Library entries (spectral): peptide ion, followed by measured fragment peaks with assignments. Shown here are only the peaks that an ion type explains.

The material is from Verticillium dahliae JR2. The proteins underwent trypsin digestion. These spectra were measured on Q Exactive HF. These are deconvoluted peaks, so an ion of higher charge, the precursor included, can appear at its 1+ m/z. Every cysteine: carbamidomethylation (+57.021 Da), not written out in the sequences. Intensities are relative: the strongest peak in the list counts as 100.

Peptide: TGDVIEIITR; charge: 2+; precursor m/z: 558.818
84.045 6 (imm. E-H2O)
86.097 52 (imm. L/I)
102.055 7 (imm. E)
131.081 12 (a2)
158.093 2 (y1-NH3)
159.076 23 (b2)
175.119 23 (y1)
185.165 15 (internal VI-CO)
187.108 13 (internal DV-CO)
187.144 2 (internal IT-CO)
197.128 6 (internal IT-H2O)
213.160 7 (internal VI)
215.102 5 (internal DV)
215.139 15 (internal IT)
243.134 14 (internal IE)
256.092 5 (b3-H2O)
259.140 2 (y2-NH3)
272.126 2 (internal GDV)
274.103 100 (b3)
276.166 6 (y2)
345.177 26 (a4)
356.216 5 (internal IEI)
373.171 18 (b4)
389.250 13 (y3)
458.260 3 (a5)
486.251 2 (b5)
502.335 28 (y4)
613.363 5 (y5-H2O)
631.378 67 (y5)
744.465 76 (y6)
843.529 21 (y7)
958.551 12 (y8)
1015.572 5 (y9)
Assignment confidence: 99%

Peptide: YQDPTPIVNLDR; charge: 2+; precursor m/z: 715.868
101.072 3 (imm. Q)
136.076 86 (imm. Y)
171.113 7 (internal PT-CO)
175.119 19 (y1)
181.097 42 (internal PT-H2O)
183.149 5 (internal PI-CO)
185.092 3 (internal DP-CO)
199.108 6 (internal PT)
211.145 4 (internal PI)
213.087 4 (internal DP)
216.098 2 (internal QD-CO)
244.093 19 (internal QD)
275.103 17 (b2-NH3)
292.129 33 (b2)
296.124 2 (internal DPT-H2O)
314.132 10 (internal DPT)
390.129 10 (b3-NH3)
403.235 2 (y3)
407.156 26 (b3)
517.276 10 (y4)
616.341 12 (y5)
729.421 3 (y6)
826.480 68 (y7)
927.530 8 (y8)
1024.579 100 (y9)
1122.581 3 (y10-NH3)
1139.606 43 (y10)
1250.631 3 (y11-NH3)
Assignment confidence: 99%

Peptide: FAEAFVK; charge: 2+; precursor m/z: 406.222
72.081 5 (imm. V)
84.045 2 (imm. E-H2O)
84.081 7 (imm. K-NH3)
102.055 4 (imm. E)
120.081 100 (imm. F)
129.102 13 (y1-H2O)
130.087 8 (y1-NH3)
147.113 22 (y1)
191.118 15 (a2)
201.087 4 (internal AE)
219.113 8 (b2)
246.181 4 (y2)
272.125 2 (internal AEA)
348.155 5 (b3)
393.250 2 (y3)
419.193 2 (b4)
464.286 3 (y4)
575.324 1 (y5-H2O)
593.327 7 (y5)
664.367 8 (y6)
Assignment confidence: 99%

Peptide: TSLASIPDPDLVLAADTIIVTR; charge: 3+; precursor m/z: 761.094
157.134 11 (internal LA-CO)
175.120 16 (y1)
183.150 18 (internal IP-CO)
185.129 9 (internal LA)
185.164 5 (internal LV-CO)
189.087 6 (b2)
201.123 8 (internal SL)
211.145 19 (internal IP)
213.087 18 (internal PD)
213.160 5 (internal LV)
276.166 12 (y2)
284.164 23 (b3-H2O)
302.172 9 (b3)
326.171 25 (internal IPD)
371.192 8 (internal LAAD)
373.208 11 (b4)
375.235 20 (y3)
425.165 17 (internal PDPD)
425.238 15 (internal PDLV)
442.230 14 (b5-H2O)
488.320 31 (y4)
538.249 23 (internal PDPDL)
538.325 6 (internal PDLVL)
555.314 27 (b6-H2O)
573.327 12 (b6)
601.404 17 (y5)
637.318 29 (internal PDPDLV)
702.453 33 (y6)
817.478 54 (y7)
870.498 6 (y8-H2O)
888.517 78 (y8)
941.542 5 (y9-H2O)
959.553 100 (y9)
997.490 15 (b10)
1072.636 73 (y10)
1092.552 9 (b11-H2O)
1110.572 11 (b11)
1171.716 11 (y11)
Assignment confidence: 99%

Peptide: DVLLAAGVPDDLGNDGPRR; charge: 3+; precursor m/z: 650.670
155.081 6 (internal GP)
171.113 7 (internal LG)
175.119 16 (y1)
187.108 61 (a2)
199.181 13 (internal LL-CO)
200.103 14 (internal AAG)
215.103 69 (b2)
227.175 10 (internal LL)
243.151 4 (y4(2+))
299.171 6 (internal AAGV)
328.186 61 (b3)
441.267 15 (b4)
485.294 42 (y4)
512.308 5 (b5)
597.781 5 (y11-NH3(2+))
719.855 42 (y14(2+))
884.468 36 (y8)
999.500 19 (y9)
1211.576 47 (y11)
1367.667 58 (y13)
1509.740 100 (y15)
1622.821 41 (y16)
1735.905 17 (y17)
Assignment confidence: 99%